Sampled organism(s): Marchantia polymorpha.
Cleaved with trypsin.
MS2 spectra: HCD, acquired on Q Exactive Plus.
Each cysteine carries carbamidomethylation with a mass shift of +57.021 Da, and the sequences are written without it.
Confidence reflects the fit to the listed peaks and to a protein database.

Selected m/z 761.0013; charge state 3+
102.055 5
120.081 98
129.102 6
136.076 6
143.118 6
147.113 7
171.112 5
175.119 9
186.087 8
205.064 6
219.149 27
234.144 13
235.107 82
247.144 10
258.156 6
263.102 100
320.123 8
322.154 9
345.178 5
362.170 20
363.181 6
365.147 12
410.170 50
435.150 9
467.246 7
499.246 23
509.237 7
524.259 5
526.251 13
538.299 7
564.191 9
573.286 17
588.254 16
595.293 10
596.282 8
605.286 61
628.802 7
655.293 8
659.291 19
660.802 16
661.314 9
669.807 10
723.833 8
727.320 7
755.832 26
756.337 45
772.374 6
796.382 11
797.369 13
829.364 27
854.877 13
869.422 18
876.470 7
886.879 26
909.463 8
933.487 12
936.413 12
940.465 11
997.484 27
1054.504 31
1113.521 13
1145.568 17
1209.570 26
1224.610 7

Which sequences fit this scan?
{"DFFVDFGDEPDGPALAHEM[Oxidation]R": 0.99}

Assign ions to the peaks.
102.06  imm. E
120.08  imm. F
175.12  y1
219.15  internal FV-CO
235.11  a2
247.14  internal FV
258.16  y2-CH4SO
263.10  b2
320.12  internal DFG
322.15  y2
362.17  internal FVD
410.17  b3
435.15  internal DFGD
467.25  y9-CH4SO²⁺
499.25  y9²⁺
509.24  b4
524.26  y4-CH4SO
573.29  y11-CH4SO²⁺
588.25  y4
595.29  y5-CH4SO
596.28  y11-H2O²⁺
605.29  y11²⁺
659.29  y5
660.80  y12-H2O²⁺
669.81  y12²⁺
723.83  y14-CH4SO²⁺
727.32  y13²⁺
755.83  y14²⁺
772.37  y6
797.37  y15-CH4SO²⁺
829.36  y15²⁺
854.88  y16-CH4SO²⁺
876.47  y8-CH4SO
886.88  y16²⁺
933.49  y9-CH4SO
936.41  y17²⁺
940.47  y8
997.48  y9
1145.57  y11-CH4SO
1209.57  y11
Probably mixed in: LGPNGVEEIM[Oxidation]GLGQITEYESK, 3+, precursor 760.71. Ions: y1 147.11, b2 171.11, y2 234.14, y4 526.25, b6 538.30, y5 655.29, y6 756.34, b8 796.38, y7 869.42, b9 909.46, y9 1054.50, b11 1113.52, y11 1224.61